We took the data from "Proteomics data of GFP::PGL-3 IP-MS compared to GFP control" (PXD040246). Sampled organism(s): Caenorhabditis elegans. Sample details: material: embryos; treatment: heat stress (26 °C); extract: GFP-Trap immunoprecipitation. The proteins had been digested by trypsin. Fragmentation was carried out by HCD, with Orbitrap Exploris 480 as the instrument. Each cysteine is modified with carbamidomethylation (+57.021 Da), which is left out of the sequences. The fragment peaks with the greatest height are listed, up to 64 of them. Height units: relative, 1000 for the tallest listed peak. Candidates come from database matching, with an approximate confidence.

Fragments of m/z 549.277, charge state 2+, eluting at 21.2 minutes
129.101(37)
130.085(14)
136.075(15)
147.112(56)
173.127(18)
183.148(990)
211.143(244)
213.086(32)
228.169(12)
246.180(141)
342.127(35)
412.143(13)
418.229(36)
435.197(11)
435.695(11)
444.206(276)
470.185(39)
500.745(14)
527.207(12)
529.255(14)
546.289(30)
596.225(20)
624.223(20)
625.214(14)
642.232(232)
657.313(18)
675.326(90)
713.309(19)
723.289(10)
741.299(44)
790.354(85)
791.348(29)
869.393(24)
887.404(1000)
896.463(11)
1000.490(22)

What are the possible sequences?
PIPDEQGDVK
How sure: firm, 99%

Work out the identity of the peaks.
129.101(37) y1-H2O
130.085(14) y1-NH3
136.075(15) unassigned
147.112(56) y1
173.127(18) unassigned
183.148(990) a2
211.143(244) b2
213.086(32) internal PD
228.169(12) y2-H2O
246.180(141) y2
342.127(35) internal PDE
412.143(13) unassigned
418.229(36) y4
435.197(11) y8-H2O^2
435.695(11) y8-NH3^2
444.206(276) y8^2
470.185(39) internal PDEQ
500.745(14) y9^2
527.207(12) internal PDEQG
529.255(14) y5-NH3
546.289(30) y5
596.225(20) unassigned
624.223(20) unassigned
625.214(14) unassigned
642.232(232) internal PDEQGD
657.313(18) y6-H2O
675.326(90) y6
713.309(19) unassigned
723.289(10) unassigned
741.299(44) unassigned
790.354(85) y7
791.348(29) unassigned
869.393(24) y8-H2O
887.404(1000) y8
896.463(11) unassigned
1000.490(22) y9

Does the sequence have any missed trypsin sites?
No missed cleavages.

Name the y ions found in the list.
y1, y2, y4, y5, y6, y7, y8 and y9.